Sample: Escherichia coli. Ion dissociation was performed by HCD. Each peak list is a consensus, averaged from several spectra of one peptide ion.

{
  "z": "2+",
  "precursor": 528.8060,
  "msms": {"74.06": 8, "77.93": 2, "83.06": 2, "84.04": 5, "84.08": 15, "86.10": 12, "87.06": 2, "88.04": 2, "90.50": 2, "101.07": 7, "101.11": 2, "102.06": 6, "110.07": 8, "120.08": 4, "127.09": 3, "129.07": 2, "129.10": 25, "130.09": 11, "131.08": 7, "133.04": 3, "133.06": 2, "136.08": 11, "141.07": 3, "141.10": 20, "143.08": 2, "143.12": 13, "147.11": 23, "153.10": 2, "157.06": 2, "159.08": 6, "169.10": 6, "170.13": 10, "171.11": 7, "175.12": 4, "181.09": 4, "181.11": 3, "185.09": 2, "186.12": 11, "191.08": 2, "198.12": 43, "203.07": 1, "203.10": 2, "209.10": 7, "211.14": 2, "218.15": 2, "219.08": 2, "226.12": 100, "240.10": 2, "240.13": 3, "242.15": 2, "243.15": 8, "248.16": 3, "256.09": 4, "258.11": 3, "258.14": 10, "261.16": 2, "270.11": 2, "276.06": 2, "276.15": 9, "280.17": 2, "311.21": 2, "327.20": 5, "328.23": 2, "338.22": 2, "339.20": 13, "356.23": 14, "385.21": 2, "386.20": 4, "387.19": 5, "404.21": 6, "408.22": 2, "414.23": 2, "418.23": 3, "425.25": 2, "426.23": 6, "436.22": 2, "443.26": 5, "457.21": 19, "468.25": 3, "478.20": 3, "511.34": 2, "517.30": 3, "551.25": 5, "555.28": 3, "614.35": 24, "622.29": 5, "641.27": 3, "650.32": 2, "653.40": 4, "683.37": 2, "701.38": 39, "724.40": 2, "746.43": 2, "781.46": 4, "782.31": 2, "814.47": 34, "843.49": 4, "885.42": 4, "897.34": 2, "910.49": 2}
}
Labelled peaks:
ion	m/z
y1	147.11
y2	276.15
y3	404.21
y4	517.30
y5	614.35
y6	701.38
y7	814.47
b2	243.15
b3	356.23
b4	443.26
b6	653.40
b6++	327.20
b7	781.46
b8	910.49
y1-H2O	129.10
y1-NH3	130.09
y2-H2O	258.14
y3-H2O	386.20
y3-NH3	387.19
y6-H2O	683.37
b2-NH3	226.12
b3-H2O	338.22
b3-NH3	339.20
b4-H2O	425.25
b4-NH3	426.23
a1	87.06
a3	328.23
SP internal	185.09
PL internal	211.14
QE-H2O internal	240.10
LQ internal	242.15
QE internal	258.11
PLQE internal	468.25
E-H2O immonium	84.04
K-NH3 immonium	84.08
L/I immonium	86.10
Q immonium	101.07
K immonium	101.11
E immonium	102.06
Best candidate: [Carbamidomethyl]-GKISPLQEK
Confidence in the match: 80%
Runners-up: GK[Carbamidomethyl]ISPLQEK 20%
These differ only in where the modification sits.
Protein: Threonine synthase (thrC, P00934) | Organism: Escherichia coli